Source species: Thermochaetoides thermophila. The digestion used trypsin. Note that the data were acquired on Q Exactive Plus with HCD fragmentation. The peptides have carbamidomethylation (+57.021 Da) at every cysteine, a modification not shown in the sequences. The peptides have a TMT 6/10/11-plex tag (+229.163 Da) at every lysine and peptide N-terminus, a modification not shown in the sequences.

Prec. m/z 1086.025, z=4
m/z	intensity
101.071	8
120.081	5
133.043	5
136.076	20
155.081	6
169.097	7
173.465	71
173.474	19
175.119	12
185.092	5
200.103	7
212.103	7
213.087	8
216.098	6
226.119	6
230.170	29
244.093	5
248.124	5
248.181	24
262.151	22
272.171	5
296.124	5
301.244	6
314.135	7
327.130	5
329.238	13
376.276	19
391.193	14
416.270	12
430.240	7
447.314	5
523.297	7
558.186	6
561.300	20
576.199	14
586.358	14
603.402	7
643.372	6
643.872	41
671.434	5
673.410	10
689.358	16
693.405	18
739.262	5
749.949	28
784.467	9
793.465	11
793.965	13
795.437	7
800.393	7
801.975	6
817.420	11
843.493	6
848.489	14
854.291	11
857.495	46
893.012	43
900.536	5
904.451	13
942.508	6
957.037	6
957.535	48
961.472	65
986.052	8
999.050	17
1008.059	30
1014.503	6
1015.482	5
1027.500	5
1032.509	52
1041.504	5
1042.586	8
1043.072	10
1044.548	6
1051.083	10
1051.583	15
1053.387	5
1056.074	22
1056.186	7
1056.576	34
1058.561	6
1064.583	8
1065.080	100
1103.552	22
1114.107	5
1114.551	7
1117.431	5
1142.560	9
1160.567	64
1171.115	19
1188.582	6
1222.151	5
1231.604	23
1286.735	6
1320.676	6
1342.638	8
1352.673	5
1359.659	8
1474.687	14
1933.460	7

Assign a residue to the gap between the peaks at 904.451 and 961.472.
Gap of 57.021 observed, consistent with residue mass 57.021 for glycine (G).

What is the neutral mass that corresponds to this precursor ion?
The expression (m/z − 1.00728) × 4 evaluates to 4340.071 Da.

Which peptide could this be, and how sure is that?
1. VSPSVKDDVLSQAETNPDTM[Oxidation]DYDQAGAAGSQQGLESR (confident)

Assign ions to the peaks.
175.119 is y(1) +R; 262.151 is y(2) +S; 391.193 is y(3) +E; 561.300 is y(5) +GL; 689.358 is y(6) +Q; 817.420 is y(7) +Q; 904.451 is y(8) +S; 961.472 is y(9) +G; 1032.509 is y(10) +A; 1103.552 is y(11) +A; 1160.567 is y(12) +G; 1231.604 is y(13) +A; 1359.659 is y(14) +Q; 1474.687 is y(15) +D; 329.238 is b(1) +V; 416.270 is b(2) +S; 586.358 is b(7)(2+); 1286.735 is b(8) +D; 643.872 is b(8)(2+); 693.405 is b(9)(2+) +V; 749.949 is b(10)(2+) +L; 793.465 is b(11)(2+) +S; 857.495 is b(12)(2+) +Q; 893.012 is b(13)(2+) +A; 957.535 is b(14)(2+) +E; 1008.059 is b(15)(2+) +T; 1065.080 is b(16)(2+) +N; 1171.115 is b(18)(2+) +PD; 1352.673 is b(21)(2+) +TM[Oxidation]D; 800.393 is y(7)-NH3; 1014.503 is y(10)-H2O; 1015.482 is y(10)-NH3; 1142.560 is y(12)-H2O; 1342.638 is y(14)-NH3; 784.467 is b(11)-H2O(2+); 848.489 is b(12)-H2O(2+); 999.050 is b(15)-H2O(2+); 1056.074 is b(16)-H2O(2+); 301.244 is a(1); 185.092 is internal SP; 200.103 is internal QA; 212.103 is internal NP; 213.087 is internal PD; 216.098 is internal SQ; 244.093 is internal DQ; 296.124 is internal PDT-H2O; 314.135 is internal PDT; 327.130 is internal NPD; 576.199 is internal PDTM[Oxidation]D; 739.262 is internal PDTM[Oxidation]DY; 101.071 is immonium Q; 136.076 is immonium Y; 230.170 is cleaved tag; 793.965 is b(11)(2+)+i; 1056.576 is b(16)-H2O(2+)+i